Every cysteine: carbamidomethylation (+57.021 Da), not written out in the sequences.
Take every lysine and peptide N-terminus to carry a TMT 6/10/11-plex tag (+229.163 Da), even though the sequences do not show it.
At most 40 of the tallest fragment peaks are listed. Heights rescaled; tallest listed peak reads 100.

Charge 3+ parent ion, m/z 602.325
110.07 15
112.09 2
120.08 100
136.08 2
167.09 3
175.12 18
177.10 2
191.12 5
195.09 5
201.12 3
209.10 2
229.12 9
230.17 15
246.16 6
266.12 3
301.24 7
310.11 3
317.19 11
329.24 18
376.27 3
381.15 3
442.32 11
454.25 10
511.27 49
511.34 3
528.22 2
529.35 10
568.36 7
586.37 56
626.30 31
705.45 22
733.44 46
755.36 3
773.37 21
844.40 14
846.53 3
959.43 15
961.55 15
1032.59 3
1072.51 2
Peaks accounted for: y1 (175.12), y2 (246.16), y3 (317.19), y4 (454.25), y5 (511.27), y6 (626.30), y7 (773.37), y8 (844.40), y9 (959.43), y10 (1072.51), b1 (329.24), b2 (442.32), b3 (529.35), b4 (586.37), b5 (733.44), b6 (846.53), b7 (961.55), b8 (1032.59), y7-H2O (755.36), b3-H2O (511.34), b4-H2O (568.36), a1 (301.24), a5 (705.45), internal-GH-CO (167.09), internal-GH (195.09), internal-IS (201.12), internal-HA (209.10), internal-LD (229.12), internal-GHA (266.12), internal-DGH (310.11), internal-DGHA (381.15), imm. H (110.07), imm. R-NH3 (112.09), imm. F (120.08), whole tag (230.17)
Suggested sequence: VISGFLDAFDGHAAR
Match confidence: 0.99
Modified residues: only the fixed ones
Calculated mass: 1803.9471 Da
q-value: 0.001
Taxon: Nematostella vectensis
Measured neutral mass: 1803.953 Da

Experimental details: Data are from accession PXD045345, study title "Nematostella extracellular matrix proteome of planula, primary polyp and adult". Material from Nematostella vectensis was analysed. Conditions of this sample: material: decellularized mesoglea (extracellular matrix). Protein cleavage by trypsin. The peptides were measured on Q Exactive.